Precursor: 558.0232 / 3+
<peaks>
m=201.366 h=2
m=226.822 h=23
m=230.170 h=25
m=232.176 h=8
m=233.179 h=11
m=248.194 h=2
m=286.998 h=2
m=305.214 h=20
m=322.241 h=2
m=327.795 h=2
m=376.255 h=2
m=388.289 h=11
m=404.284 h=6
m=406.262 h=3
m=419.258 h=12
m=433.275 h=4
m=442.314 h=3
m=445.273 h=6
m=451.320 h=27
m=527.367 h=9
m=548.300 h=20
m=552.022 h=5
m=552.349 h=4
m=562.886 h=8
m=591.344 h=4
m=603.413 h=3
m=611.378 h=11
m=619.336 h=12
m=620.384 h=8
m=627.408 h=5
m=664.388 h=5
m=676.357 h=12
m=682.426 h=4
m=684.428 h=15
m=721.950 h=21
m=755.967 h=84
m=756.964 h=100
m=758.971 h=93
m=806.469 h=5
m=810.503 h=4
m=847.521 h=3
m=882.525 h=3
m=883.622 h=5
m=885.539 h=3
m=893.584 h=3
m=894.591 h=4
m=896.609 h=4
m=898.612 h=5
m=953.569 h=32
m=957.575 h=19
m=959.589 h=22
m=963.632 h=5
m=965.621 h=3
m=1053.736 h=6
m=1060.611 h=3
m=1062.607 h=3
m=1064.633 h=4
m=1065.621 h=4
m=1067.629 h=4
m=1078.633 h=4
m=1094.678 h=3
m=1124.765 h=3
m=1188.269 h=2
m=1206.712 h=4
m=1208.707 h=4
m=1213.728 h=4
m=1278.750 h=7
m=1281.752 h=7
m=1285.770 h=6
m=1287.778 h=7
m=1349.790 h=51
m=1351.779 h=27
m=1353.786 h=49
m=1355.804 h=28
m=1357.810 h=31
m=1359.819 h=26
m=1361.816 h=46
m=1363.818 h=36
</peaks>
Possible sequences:
1. [TMTpro]-NEAGLK[TMTpro]K[TMTpro] | 0.90
Mods: a TMTpro tag on the N-terminus, a TMTpro tag on K6 and a TMTpro tag on K7 | Chemical formula: C56[13C]21H133N13[15N]6O20 | Monoisotopic mass: 1671.0501 Da | Matched intensity: 15% | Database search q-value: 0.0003
Annotation: 305.214 [intact tag], 419.258 [b1], 442.314 [y2(2+)], 451.320 [y1], 527.367 [y4(2+)], 548.300 [b2], 552.022 [precursor-H2O(3+)], 552.349 [precursor-NH3(3+)], 562.886 [y5(2+)], 591.344 [a3], 611.378 [b6(2+)], 619.336 [b3], 627.408 [y6(2+)], 676.357 [b4], 883.622 [y2], 1053.736 [y4], 1124.765 [y5]

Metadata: The sample was taken from Bdellovibrio bacteriovorus HD100. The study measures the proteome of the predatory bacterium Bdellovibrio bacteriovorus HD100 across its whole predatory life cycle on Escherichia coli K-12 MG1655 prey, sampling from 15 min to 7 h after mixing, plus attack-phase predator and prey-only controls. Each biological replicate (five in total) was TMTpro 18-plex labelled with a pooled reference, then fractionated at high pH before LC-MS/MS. The sample: strain: HD100 and K-12 MG1655; material: cell pellet; genotype: wild type; medium: Ca/HEPES buffer. Digested with trypsin. Data acquired on Orbitrap Fusion Lumos.